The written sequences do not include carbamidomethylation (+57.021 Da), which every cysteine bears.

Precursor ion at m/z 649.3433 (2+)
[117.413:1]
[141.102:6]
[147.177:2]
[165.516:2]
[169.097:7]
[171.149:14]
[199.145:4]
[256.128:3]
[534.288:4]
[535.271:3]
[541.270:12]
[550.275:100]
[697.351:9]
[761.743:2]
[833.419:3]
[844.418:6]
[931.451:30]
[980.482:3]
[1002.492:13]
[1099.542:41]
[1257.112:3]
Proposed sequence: VVPASFYASSAAK
Est. probability: 99%
Other candidates: -
PTMs: none | Calculated monoisotopic mass: 1296.6714 Da | Precursor error: +0.5 ppm | Backbone bonds with an ion: 6 of 12 | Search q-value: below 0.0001 | Measured neutral mass: 1296.672 Da | Residues whose order the peaks leave open: A8-K13
Fragment assignments:
[117.413:1] <none>
[141.102:6] <int. PA-CO>
[147.177:2] <none>
[165.516:2] <none>
[169.097:7] <int. PA>
[171.149:14] <a2>
[199.145:4] <b2>
[256.128:3] <int. PAS>
[534.288:4] <y6>
[535.271:3] <none>
[541.270:12] <y11-H2O++>
[550.275:100] <y11++>
[697.351:9] <y7>
[761.743:2] <none>
[833.419:3] <none>
[844.418:6] <y8>
[931.451:30] <y9>
[980.482:3] <none>
[1002.492:13] <y10>
[1099.542:41] <y11>
[1257.112:3] <none>

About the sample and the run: Sample source (organism): Ferrimicrobium acidiphilum DSM 19497. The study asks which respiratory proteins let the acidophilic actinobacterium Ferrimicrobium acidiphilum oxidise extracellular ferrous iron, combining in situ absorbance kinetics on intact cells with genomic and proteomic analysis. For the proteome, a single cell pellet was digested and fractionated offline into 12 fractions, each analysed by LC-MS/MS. Experimental condition: strain: DSM 19497; material: cells. Proteins were cut into peptides with trypsin. Precursors were fragmented using HCD; instrument: Orbitrap Fusion.